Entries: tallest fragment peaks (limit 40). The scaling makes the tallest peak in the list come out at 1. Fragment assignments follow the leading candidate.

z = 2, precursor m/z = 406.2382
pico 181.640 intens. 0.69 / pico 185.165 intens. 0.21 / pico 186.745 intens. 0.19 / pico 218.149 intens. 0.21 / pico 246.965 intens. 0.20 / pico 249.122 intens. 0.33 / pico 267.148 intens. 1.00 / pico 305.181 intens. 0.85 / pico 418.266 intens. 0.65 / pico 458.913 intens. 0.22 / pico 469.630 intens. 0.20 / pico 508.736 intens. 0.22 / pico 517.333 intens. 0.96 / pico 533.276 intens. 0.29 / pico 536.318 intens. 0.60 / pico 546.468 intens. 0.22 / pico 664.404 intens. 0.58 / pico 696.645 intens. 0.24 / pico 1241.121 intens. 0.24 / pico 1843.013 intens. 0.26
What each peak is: 218.149 (y2), 305.181 (y3), 418.266 (y4), 517.333 (y5), 664.404 (y6), 267.148 (a2)
Top hit: FFVISAK
Probability correct: 0.99
Runners-up: -
Chemical formula: C41H62N8O9
Share of listed intensity explained: 51%
Cleavages seen: 5 of 6
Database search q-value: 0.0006
Protein: Vacuolar membrane protease (PFF1, P38244)
Order not shown by the fragments: A6-K7

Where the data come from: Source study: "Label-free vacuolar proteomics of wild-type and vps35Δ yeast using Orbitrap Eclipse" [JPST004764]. Derived from Saccharomyces cerevisiae. Sample details: strain: BY4741; material: isolated vacuoles; genotype: vps35 deletion; time: stationary phase. The protease used was trypsin. Spectra were recorded on Orbitrap Eclipse using HCD fragmentation.